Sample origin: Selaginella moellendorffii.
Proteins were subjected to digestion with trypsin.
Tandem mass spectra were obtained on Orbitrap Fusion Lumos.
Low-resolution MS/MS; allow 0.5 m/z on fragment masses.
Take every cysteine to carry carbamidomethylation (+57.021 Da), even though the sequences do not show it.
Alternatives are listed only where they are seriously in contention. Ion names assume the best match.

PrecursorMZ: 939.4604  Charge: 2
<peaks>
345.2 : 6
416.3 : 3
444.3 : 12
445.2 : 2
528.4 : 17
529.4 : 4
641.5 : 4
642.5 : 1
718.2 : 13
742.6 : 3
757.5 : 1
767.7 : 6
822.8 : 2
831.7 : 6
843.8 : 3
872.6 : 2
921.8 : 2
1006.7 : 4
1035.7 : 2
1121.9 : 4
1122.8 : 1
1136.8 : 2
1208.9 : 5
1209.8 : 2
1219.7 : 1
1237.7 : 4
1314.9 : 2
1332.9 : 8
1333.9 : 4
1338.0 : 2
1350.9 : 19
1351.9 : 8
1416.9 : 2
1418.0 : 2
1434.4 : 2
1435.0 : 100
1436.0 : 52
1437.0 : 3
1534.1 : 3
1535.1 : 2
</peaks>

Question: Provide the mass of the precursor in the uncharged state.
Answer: 1876.906 Da; that is (m/z − 1.00728) times 2.

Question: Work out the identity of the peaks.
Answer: 345.2: b(3); 416.3: a(4); 444.3: b(4); 445.2: b(4) isotope; 528.4: y(5); 529.4: y(5) isotope; 641.5: y(6); 718.2: y(13)^2+; 742.6: y(7); 757.5: b(7); 767.7: y(14)^2+; 822.8: y(15)-H2O^2+; 831.7: y(15)^2+; 843.8: y(8); 872.6: b(8); 1006.7: y(9); 1035.7: b(9); 1121.9: y(10); 1122.8: y(10) isotope; 1136.8: b(10); 1208.9: y(11); 1219.7: b(11)-H2O; 1237.7: b(11); 1332.9: b(12)-H2O; 1350.9: b(12); 1351.9: b(12) isotope; 1416.9: y(13)-H2O; 1435.0: y(13); 1436.0: y(13) isotope; 1534.1: y(14); 1535.1: y(14) isotope

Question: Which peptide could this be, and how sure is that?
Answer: SEQVPESDYTTLPNGLK (confidence 99%)

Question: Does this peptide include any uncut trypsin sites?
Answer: None.

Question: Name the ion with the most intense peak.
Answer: It is y(13) at m/z 1435.0: the last 13 residues (PESDYTTLPNGLK), charge 1+.

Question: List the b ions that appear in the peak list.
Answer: b3, b4, b7, b8, b9, b10, b11 and b12.

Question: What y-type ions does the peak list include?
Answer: y5, y6, y7, y8, y9, y10, y11, y13, y14 and y15.